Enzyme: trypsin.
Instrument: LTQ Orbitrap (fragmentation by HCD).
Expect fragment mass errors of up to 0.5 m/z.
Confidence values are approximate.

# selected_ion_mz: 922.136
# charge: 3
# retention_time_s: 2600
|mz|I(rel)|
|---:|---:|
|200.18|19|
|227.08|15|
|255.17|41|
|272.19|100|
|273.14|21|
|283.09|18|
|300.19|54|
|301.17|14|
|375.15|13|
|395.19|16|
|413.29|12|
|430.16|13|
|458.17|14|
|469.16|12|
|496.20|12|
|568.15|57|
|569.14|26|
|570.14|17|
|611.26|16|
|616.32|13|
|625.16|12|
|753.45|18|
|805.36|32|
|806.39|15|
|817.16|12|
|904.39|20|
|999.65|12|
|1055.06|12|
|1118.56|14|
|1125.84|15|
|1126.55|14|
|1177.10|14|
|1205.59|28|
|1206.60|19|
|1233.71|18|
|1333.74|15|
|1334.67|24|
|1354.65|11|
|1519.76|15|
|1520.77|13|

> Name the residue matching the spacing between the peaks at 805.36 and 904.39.
The residue matching the gap of 99.03 is valine (V), residue mass 99.07.

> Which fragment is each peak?
395.19 (y3 +FTK) | 496.20 (y4 +T) | 611.26 (y5 +D) | 375.15 (y6++ +H) | 805.36 (y7 +G) | 904.39 (y8 +V) | 1118.56 (y10 +TL) | 1205.59 (y11 +S) | 1333.74 (y12 +K) | 1519.76 (y13 +W) | 300.19 (b2 +WL) | 413.29 (b3 +L) | 272.19 (a2) | 1125.84 (y21++ or b21-H2O++) | 806.39 (y7 13C) | 1206.60 (y11 13C) | 1520.77 (y13 13C)

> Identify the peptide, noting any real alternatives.
WLLTSGTTEANAWKSTLVGHDTFTK
Confidence: very high

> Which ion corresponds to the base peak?
At m/z 272.19: a2, corresponding to the first 2 residues (WL), charge 1+, minus CO.

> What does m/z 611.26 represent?
Ion: y5. m/z: 611.26. Corresponds to the last 5 residues (DTFTK), charge 1+.

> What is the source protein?
Streptavidin (P22629, Streptomyces avidinii), residues 132 to 156.